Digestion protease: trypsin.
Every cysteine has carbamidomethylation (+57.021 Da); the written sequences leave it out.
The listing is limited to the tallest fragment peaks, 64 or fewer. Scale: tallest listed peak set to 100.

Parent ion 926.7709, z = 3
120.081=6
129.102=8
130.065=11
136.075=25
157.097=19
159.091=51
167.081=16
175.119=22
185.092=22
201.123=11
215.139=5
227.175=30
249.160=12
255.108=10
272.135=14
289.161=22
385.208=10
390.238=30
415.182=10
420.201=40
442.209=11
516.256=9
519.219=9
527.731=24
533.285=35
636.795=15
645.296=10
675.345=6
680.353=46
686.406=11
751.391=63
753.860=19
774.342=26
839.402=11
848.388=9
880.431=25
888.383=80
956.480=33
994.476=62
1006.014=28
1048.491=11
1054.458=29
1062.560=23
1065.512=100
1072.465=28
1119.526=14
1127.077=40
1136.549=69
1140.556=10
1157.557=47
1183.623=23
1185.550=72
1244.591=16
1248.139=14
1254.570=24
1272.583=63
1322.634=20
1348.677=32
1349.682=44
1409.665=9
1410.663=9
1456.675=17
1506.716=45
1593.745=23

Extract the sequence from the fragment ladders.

The neutral mass of the precursor (m/z 926.7709, 3+) is 2777.291 Da.

y ladder as read from the C-terminus, with water plus a proton (19.018) as the base:
y1 175.119: +156.101 = R
y2 289.161: +114.042 = N
y3 420.201: +131.040 = M
y4 533.285: +113.084 = L/I
y5 680.353: +147.068 = F
y6 751.391: +71.038 = A
y7 880.431: +129.040 = E
y8 994.476: +114.045 = N
y9 1065.512: +71.036 = A
y10 1136.549: +71.037 = A
y11 1322.634: +186.085 = W
y12 1409.665: +87.031 = S
y13 1506.716: +97.051 = P
y14 1593.745: +87.029 = S
Remaining mass between the last y ion and MH+: 1184.55 = an open gap

Here is the b series, read from the N-terminus and starting from a proton (1.007):
b2 272.135: +271.128 = a gap (could be D + R, in either order)
b4 516.256: +244.121 = a gap (could be F + P, or L/I + M, in either order)
b5 645.296: +129.040 = E
b6 774.342: +129.046 = E
b7 888.383: +114.041 = N
b9 1072.465: +184.082 = a gap (could be P + S, in either order)
b10 1185.550: +113.085 = L/I
b11 1272.583: +87.033 = S
b13 1456.675: +184.092 = a gap (could be P + S, in either order)

Putting the steps together: (271.128 Da)(244.121 Da)EEN(184.082 Da)LSPSWAANEAFLMNR. This is not a full sequence. Leu and Ile weigh the same, so both are written L.

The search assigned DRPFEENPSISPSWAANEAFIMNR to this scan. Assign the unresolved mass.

- DR: calculated 271.128, observed 271.128
- PF: calculated 244.121, observed 244.121
- PS: calculated 184.085, observed 184.082
Calculated mass 2777.287 Da; observed 2777.291 Da.

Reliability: 99%
Explained peaks:
- 120.08: Imm-F
- 157.10: internal-PS-CO
- 159.09: Imm-W
- 167.08: internal-PS-H2O
- 175.12: y1
- 185.09: internal-PS
- 201.12: internal-SI
- 255.11: b2-NH3
- 272.14: b2
- 289.16: y2
- 385.21: internal-PSIS
- 420.20: y3
- 442.21: internal-PSWA
- 516.26: b4
- 527.73: b9-H2O++
- 533.29: y4
- 636.80: b11++
- 645.30: b5
- 680.35: y5
- 751.39: y6
- 753.86: y13++
- 774.34: b6
- 848.39: b15-H2O++
- 880.43: y7
- 888.38: b7
- 994.48: y8
- 1048.49: y9-NH3
- 1054.46: b9-H2O
- 1065.51: y9
- 1072.47: b9
- 1119.53: y10-NH3
- 1136.55: y10
- 1157.56: a10
- 1185.55: b10
- 1244.59: a11
- 1254.57: b11-H2O
- 1272.58: b11
- 1322.63: y11
- 1409.67: y12
- 1410.66: y12 isotope
- 1456.68: b13
- 1506.72: y13
- 1593.75: y14